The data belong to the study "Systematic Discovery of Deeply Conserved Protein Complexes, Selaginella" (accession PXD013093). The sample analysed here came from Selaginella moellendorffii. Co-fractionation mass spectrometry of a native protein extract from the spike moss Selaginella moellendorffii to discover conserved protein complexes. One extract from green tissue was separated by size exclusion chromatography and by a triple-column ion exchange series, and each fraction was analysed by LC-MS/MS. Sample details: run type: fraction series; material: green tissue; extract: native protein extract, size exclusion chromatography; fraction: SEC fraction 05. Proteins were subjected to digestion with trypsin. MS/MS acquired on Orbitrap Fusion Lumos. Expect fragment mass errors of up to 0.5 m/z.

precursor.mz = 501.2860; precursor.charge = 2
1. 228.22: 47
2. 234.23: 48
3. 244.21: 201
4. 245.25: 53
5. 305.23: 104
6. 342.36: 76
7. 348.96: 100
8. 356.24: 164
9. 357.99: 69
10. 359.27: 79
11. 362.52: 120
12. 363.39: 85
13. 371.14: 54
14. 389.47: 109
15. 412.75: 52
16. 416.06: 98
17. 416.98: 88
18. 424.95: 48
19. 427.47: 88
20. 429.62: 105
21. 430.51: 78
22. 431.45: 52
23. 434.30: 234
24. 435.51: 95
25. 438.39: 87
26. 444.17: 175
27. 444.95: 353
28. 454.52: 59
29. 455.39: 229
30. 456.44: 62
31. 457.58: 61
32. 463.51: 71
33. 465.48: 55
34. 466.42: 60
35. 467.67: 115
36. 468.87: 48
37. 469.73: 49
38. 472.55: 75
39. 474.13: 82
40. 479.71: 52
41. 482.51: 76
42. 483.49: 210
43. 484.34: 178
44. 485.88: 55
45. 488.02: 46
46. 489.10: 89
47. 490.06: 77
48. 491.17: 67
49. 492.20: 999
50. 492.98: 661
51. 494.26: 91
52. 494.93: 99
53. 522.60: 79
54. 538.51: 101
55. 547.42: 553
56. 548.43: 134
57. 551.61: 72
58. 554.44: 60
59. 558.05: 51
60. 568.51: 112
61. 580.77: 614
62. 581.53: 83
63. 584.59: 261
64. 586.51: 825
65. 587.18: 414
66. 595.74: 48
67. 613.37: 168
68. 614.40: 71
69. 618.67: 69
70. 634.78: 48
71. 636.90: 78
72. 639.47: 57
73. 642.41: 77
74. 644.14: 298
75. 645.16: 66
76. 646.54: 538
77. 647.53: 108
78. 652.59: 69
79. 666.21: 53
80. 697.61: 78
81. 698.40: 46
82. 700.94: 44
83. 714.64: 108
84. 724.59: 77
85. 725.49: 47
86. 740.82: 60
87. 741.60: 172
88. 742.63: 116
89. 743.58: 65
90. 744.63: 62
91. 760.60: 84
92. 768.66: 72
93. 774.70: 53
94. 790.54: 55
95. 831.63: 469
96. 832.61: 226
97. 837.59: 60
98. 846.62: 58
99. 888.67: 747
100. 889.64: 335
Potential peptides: {"IGGQVLEASK": 0.99}
Elemental formula: C43H76N12O15; Calculated monoisotopic mass: 1000.5553 Da; Precursor error: +2.1 ppm; Intensity explained: 40%; Backbone bonds with an ion: 8 of 9; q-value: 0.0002; Observed mass: 1000.557 Da
Peak identities:
y2: 234.23
y3: 305.23
y4: 434.30
y5: 547.42
y6: 646.54
y7: 774.70
y8: 831.63
y9: 888.67
y9^2: 444.95
b3: 228.22
b4: 356.24
b5: 455.39
b6: 568.51
b7: 697.61
b8: 768.66
b5-17: 438.39
b9-18: 837.59
prec-18^2: 492.20
b5 M+1: 456.44
y5 M+1: 548.43
y6 M+1: 647.53
y8 M+1: 832.61
y9 M+1: 889.64